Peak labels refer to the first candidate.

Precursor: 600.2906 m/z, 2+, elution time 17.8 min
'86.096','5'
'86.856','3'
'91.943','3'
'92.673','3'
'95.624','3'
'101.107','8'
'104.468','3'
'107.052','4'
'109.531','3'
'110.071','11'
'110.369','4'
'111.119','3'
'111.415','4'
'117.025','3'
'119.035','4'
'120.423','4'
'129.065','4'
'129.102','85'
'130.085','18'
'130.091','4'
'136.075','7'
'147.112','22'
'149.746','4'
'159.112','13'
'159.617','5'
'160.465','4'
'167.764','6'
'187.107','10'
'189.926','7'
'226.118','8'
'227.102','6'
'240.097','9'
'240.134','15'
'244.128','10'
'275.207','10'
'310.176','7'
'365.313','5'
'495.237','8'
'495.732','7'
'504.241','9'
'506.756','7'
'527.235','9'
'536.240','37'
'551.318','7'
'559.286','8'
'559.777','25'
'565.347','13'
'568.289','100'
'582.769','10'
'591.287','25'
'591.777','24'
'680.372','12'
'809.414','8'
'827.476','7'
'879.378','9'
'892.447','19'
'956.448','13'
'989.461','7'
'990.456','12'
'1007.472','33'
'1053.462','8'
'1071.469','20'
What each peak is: a(1) at 101.107; y(1)-H2O at 129.102; y(1)-NH3 at 130.085; imm. Y at 136.075; y(1) at 147.112; b(2)-H2O at 226.118; b(2)-NH3 at 227.102; b(2) at 244.128; y(2) at 310.176; y(8)-CH4SO 2+ at 504.241; b(8) 2+ at 527.235; y(8) 2+ at 536.240; y(4) at 565.347; precursor-CH4SO 2+ at 568.289; precursor-H2O 2+ at 591.287; precursor-NH3 2+ at 591.777; y(5) at 680.372; y(6) at 809.414; y(7)-CH4SO at 892.447; y(7) at 956.448; b(8)-CH4SO at 989.461; y(8)-CH4SO at 1007.472; b(8) at 1053.462; y(8) at 1071.469
First choice: KDM[Oxidation]EDRVYK, 0.99
PTMs: oxidation on M3 | Precursor mass error: +1.2 ppm | Bonds covered: 7 of 8 | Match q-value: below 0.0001 | From protein: Protein translocase subunit SecA (secA, A0A0T7APW0) | Organism: Prevotella intermedia | Neutral mass: 1198.567 Da

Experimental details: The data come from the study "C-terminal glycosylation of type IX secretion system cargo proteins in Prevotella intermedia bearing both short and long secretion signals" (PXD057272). organism=Prevotella intermedia ATCC 25611 = DSM 20706. Conditions of this sample: strain: ATCC 25611; medium: brain-heart infusion and tryptic soy broth with hemin, vitamin K and cysteine; time: 24 h growth. The sample was digested using trypsin. Instrument used: Orbitrap Fusion Lumos.